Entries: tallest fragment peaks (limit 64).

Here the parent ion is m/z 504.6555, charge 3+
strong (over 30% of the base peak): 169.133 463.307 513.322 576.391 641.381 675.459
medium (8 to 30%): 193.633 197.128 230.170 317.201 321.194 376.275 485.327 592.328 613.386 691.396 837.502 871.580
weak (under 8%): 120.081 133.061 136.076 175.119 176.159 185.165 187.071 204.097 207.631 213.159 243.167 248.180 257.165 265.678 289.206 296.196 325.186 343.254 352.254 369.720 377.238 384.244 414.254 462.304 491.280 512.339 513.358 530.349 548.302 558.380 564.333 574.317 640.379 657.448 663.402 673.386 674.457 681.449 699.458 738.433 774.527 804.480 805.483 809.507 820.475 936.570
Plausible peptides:
1) (+229.16)-SPVQPVVISK(+229.16) (confidence 0.99)
PTMs: a TMT 6/10/11-plex tag on the N-terminus and a TMT 6/10/11-plex tag on K10
Calculated mass: 1510.9489 Da
Explained intensity: 77%
Bond coverage: 9 of 9
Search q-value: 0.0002
From protein: 1-acyl-sn-glycerol-3-phosphate acyltransferase (Agpat2, Q8T9K7)
Position in protein: 197-206
Residues whose order the peaks leave open: none
Interpreted peaks: 169.133: internal PV-CO, 185.165: internal VI-CO, 197.128: internal PV, 213.159: internal VI, 230.170: intact tag, 289.206: a1, 296.196: internal PVV, 317.201: b1, 325.186: internal PVQ, 376.275: y1, 414.254: b2, 463.307: y2, 485.327: a3, 513.322: b3, 558.380: y3-H2O, 576.391: y3, 613.386: a4, 641.381: b4, 657.448: y4-H2O, 675.459: y4, 738.433: b5, 774.527: y5, 809.507: a6, 820.475: b6-NH3, 837.502: b6, 871.580: y6, 936.570: b7

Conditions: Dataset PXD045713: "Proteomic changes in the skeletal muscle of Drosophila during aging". Sample source (organism): Drosophila melanogaster. Experimental condition: run type: fraction series; strain: w1118; material: thorax (skeletal muscle), male; mixed conditions: age 1 week and 8 weeks; fraction: 1. Digestion protease: trypsin. For these measurements the instrument was Orbitrap Fusion and fragmentation was done by HCD.